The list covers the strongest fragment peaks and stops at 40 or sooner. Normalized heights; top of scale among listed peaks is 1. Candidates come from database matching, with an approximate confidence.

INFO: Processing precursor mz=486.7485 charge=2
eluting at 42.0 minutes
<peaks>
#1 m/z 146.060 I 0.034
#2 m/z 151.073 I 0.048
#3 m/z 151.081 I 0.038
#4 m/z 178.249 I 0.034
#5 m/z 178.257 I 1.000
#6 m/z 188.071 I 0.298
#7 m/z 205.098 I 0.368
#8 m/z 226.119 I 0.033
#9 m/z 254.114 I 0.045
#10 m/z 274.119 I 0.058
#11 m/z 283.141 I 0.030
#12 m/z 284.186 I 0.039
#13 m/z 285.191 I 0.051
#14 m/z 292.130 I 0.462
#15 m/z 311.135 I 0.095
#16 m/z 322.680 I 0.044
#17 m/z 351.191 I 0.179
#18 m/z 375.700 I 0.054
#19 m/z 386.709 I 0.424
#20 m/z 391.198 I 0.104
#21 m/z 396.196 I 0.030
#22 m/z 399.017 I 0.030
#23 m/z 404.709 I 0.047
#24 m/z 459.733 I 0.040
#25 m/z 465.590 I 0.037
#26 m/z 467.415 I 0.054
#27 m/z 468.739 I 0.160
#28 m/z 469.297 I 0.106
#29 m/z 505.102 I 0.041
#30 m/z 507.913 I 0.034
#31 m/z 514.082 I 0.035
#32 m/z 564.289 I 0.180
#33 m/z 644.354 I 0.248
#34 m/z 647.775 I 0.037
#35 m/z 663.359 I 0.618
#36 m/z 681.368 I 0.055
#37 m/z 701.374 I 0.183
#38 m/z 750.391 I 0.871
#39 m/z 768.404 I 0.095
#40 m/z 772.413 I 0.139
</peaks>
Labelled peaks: 205.098 [y1 +W] | 292.130 [y2 +S] | 391.198 [y3 +V] | 644.354 [y5 +PR] | 322.680 [y5^2] | 701.374 [y6 +G] | 351.191 [y6^2] | 772.413 [y7 +A] | 386.709 [y7^2] | 681.368 [b7] | 768.404 [b8 +S] | 274.119 [y2-H2O] | 254.114 [b3-H2O] | 311.135 [b4-H2O] | 564.289 [b6-H2O] | 283.141 [b6-NH3^2] | 663.359 [b7-H2O] | 750.391 [b8-H2O] | 375.700 [b8-H2O^2] | 226.119 [internal-AGP]
Proposed peptide: EAAGPRVSW
Reliability: secure, 99%
Mods: none | Molecular formula: C43H65N13O13 | Mass error: -0.0 ppm | Explained intensity: 66% | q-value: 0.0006 | Source protein: Transmembrane channel-like protein 6 (TMC6, Q7Z403) | Neutral mass: 971.482 Da | Order not shown by the fragments: E1-A2, P5-R6

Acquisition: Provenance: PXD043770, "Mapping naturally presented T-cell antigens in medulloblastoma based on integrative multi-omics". The origin of the sample is Homo sapiens. Sample details: material: brain tumor tissue; clinical group: medulloblastoma; extract: HLA class I immunoprecipitation (W6/32). The peptides were analyzed without enzymatic digestion. Instrument and fragmentation method: Orbitrap Fusion Lumos, CID.